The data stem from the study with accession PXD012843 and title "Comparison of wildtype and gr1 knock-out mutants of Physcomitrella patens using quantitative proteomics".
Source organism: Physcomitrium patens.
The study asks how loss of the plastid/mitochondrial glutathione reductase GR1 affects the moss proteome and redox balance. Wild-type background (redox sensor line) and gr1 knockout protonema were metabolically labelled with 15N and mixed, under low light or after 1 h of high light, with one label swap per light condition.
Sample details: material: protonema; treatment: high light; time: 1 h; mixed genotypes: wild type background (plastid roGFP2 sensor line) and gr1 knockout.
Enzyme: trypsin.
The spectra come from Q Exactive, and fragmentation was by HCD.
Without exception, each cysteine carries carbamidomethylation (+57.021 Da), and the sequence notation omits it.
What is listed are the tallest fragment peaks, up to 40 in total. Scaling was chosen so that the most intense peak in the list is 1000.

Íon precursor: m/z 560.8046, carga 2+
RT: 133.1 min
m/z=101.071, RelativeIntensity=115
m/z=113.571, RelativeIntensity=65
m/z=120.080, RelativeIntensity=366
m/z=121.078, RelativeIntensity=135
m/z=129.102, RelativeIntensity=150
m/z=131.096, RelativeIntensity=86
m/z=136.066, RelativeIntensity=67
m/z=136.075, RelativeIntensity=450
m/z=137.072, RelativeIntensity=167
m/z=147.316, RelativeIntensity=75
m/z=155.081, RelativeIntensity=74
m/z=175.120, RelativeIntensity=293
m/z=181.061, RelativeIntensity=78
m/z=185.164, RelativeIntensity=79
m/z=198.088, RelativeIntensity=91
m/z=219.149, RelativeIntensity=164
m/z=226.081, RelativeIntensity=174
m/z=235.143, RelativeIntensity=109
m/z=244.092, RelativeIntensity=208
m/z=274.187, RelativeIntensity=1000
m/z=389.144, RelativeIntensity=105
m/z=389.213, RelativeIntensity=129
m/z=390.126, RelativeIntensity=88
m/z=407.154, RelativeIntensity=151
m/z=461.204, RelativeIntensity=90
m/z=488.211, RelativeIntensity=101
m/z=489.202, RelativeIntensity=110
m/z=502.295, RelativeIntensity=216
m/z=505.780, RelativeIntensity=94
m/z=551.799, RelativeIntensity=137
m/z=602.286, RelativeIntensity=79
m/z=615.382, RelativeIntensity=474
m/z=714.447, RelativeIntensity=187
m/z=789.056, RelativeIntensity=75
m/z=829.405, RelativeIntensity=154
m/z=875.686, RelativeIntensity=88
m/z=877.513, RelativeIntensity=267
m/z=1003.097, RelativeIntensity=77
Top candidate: QDYVLIDVR, 99%
PTMs: none; Formula: C50H81N13O16; Intensity explained: 68%; Cleavages seen: 7 of 8; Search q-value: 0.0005; Organism: Physcomitrium patens; Neutral mass: 1119.595 Da
Annotated peaks: 175.12 is y1; 274.19 is y2; 389.21 is y3; 502.30 is y4; 615.38 is y5; 714.45 is y6; 877.51 is y7; 244.09 is b2; 407.15 is b3; 226.08 is b2-18; 389.14 is b3-18; 390.13 is b3-17; 488.21 is b4-18; 489.20 is b4-17; 602.29 is b5-17; 829.41 is b7-18; 101.07 is a1; 551.80 is precursor-18(2+); 136.08 is imm. Y